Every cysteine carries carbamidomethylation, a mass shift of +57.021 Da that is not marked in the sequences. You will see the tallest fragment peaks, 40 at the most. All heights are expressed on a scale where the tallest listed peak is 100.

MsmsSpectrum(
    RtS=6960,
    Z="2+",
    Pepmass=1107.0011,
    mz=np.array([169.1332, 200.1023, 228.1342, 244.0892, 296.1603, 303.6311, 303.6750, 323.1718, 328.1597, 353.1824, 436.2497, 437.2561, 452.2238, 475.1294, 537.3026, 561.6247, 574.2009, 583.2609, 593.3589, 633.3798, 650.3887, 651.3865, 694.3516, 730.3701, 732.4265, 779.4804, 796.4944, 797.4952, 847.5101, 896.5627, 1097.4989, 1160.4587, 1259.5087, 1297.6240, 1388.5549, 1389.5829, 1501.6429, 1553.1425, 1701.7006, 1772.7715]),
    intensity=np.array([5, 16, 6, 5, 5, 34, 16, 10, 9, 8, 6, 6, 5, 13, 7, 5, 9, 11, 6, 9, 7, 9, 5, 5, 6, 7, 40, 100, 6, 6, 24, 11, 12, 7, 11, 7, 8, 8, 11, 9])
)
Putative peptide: AQQLAAELEVEMMADMYNR (confidence 0.99)
Modified residues: none | Molecular formula: C92H149N25O32S3 | Matched intensity: 22% | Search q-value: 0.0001 | Organism: Homo sapiens | Measured neutral mass: 2211.988 Da
Labelled peaks: b2 at 200.1023, b3 at 328.1597, y3 at 452.2238, y4 at 583.2609, b7-H2O at 694.3516, y9 at 1160.4587, y10 at 1259.5087, y11 at 1388.5549, y12 at 1501.6429, y14 at 1701.7006, y15 at 1772.7715

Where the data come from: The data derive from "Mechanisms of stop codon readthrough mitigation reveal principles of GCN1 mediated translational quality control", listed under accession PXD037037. Organisms in this study: Caenorhabditis elegans and Homo sapiens. The proteins had been digested by trypsin. The mass spectrometer used was Q Exactive HF, with HCD as the fragmentation method.